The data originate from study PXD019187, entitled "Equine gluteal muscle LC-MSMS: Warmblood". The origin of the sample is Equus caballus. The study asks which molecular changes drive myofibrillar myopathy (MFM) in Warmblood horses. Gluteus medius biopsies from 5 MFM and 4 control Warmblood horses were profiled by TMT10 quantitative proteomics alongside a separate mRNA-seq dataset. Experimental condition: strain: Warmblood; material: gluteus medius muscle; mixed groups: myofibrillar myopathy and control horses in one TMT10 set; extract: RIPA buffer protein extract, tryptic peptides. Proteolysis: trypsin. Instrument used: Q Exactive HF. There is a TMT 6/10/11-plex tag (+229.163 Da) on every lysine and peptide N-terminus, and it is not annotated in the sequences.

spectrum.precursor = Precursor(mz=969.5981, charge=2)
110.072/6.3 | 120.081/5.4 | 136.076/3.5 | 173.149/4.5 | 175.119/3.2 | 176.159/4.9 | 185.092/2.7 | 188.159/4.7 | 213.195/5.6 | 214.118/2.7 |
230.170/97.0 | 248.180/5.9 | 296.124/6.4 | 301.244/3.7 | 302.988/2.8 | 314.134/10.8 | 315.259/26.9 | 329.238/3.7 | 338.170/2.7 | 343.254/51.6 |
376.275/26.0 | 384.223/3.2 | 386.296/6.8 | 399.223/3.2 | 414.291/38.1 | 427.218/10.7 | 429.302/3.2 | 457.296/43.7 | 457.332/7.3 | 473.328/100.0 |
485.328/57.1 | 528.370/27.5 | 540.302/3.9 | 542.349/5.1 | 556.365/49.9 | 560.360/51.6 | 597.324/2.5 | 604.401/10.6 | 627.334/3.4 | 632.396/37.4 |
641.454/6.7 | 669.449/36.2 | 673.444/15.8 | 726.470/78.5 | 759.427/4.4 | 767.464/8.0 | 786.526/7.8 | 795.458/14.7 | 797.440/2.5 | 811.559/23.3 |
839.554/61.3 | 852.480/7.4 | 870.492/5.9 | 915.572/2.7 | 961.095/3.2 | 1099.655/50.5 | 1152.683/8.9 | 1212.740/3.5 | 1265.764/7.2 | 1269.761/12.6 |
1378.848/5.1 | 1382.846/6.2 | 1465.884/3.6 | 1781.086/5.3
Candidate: LNVIGIPSEIISPK [0.99]
PTMs: only the fixed ones
Formula: C84[13C]8H158N18[15N]2O24
Backbone bonds with an ion: 12 of 13
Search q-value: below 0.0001
Protein's organism: Equus caballus
Neutral mass: 1937.182 Da
Peak annotations: y1 376.275, y2 473.328, y3 560.360, y4 673.444, y5 786.526, y6 915.572, y8 1099.655, y9 1212.740, y10 1269.761, y11 1382.846, b1 343.254, b2 457.296, b3 556.365, b4 669.449, b5 726.470, b6 839.554, b9 1152.683, b10 1265.764, b11 1378.848, b12 1465.884, y3-H2O 542.349, a1 315.259, a2 429.302, a3 528.370, a4 641.454, a6 811.559, precursor-NH3++ 961.095, int. PS 185.092, int. NV 214.118, int. PSE-H2O 296.124, int. PSE 314.134, int. NVIG 384.223, int. IPSE 427.218, int. PSEII 540.302, int. PSEIIS 627.334, intact tag 230.170